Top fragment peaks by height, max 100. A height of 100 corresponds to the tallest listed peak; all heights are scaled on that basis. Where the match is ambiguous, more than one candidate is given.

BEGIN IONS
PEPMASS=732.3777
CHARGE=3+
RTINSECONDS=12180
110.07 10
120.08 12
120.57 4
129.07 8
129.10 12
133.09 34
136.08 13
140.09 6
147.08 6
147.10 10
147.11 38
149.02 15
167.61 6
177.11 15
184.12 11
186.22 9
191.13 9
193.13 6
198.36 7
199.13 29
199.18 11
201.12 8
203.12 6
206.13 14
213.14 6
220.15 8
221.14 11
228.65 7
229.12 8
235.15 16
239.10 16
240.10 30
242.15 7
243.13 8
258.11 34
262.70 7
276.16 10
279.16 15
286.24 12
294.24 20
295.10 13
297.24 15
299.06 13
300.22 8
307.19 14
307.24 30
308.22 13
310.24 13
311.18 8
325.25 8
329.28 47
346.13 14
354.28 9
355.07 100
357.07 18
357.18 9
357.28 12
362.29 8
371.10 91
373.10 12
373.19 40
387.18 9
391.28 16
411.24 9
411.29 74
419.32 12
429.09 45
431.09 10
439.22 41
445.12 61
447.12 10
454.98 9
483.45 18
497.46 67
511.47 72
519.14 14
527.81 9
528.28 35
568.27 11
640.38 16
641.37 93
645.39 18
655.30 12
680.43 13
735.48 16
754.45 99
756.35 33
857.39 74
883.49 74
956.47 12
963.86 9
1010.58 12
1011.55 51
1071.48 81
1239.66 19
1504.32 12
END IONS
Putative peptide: RIQ(deam)EIIEQLDVTTSEYEK, 99%
Modifications: deamidation on Q3; Monoisotopic mass: 2194.1005 Da; Explained intensity: 33%; Bond coverage: 14 of 17; From protein: 60 kDa heat shock protein, mitochondrial (HSPD1, P10809); Protein positions: 370-387; Taxon: Homo sapiens
Peaks accounted for: y1-H2O+ at 129.10, imm(Y) at 136.08, y1+ at 147.11, y2+ at 276.16, int QLD at 357.18, y3+ at 439.22, b4+ at 528.28, y4+ at 568.27, b5+ at 641.37, y5+ at 655.30, b6+ at 754.45, y6+ at 756.35, y7+ at 857.39, b7+ at 883.49, y8+ at 956.47, b8+ at 1011.55, y9+ at 1071.48, b10+ at 1239.66

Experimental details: The sample analysed here came from Homo sapiens. Experimental condition: strain: HEK293T; material: cells; method: Q Exactive, data-dependent MS/MS. Proteins were cut into peptides with trypsin. Fragmented by HCD.